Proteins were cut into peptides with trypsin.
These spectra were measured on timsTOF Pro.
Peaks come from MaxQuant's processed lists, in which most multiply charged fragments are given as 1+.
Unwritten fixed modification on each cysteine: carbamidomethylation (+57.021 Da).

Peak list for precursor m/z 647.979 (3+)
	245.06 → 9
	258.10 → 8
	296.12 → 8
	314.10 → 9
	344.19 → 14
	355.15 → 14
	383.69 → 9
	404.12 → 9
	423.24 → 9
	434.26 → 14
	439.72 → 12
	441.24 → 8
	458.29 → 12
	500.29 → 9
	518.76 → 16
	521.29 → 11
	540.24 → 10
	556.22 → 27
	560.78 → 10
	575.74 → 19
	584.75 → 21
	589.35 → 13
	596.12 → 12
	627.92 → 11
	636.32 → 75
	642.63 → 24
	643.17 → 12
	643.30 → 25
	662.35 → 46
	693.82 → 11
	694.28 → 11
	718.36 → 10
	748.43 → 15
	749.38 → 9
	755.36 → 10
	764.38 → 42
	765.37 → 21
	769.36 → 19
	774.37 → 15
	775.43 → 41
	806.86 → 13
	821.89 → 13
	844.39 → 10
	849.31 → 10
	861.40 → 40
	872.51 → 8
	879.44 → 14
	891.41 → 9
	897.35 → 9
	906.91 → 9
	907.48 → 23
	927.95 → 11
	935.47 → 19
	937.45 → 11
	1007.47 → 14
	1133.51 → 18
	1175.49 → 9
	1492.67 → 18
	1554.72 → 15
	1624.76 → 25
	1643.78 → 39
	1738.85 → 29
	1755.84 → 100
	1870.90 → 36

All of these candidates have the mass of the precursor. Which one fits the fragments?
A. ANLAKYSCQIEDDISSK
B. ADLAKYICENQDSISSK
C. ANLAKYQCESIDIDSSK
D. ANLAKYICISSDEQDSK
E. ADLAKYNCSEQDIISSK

Answer: B
A count of matched b and y ions gives 3 for A, 12 for B, 2 for C, 3 for D and 5 for E.

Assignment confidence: 0.99
Fragment annotation: internal CEN 404.12; y4 434.26; y8^2+ 439.72; y5 521.29; y10-NH3^2+ 575.74; y6 636.32; b6 662.35; y7 764.38; b7 775.43; y14^2+ 821.89; y8-NH3 861.40; a8 907.48; b8 935.47; y9 1007.47; y13-NH3 1554.72; y14-H2O 1624.76; y15-NH3 1738.85; y15 1755.84; y16 1870.90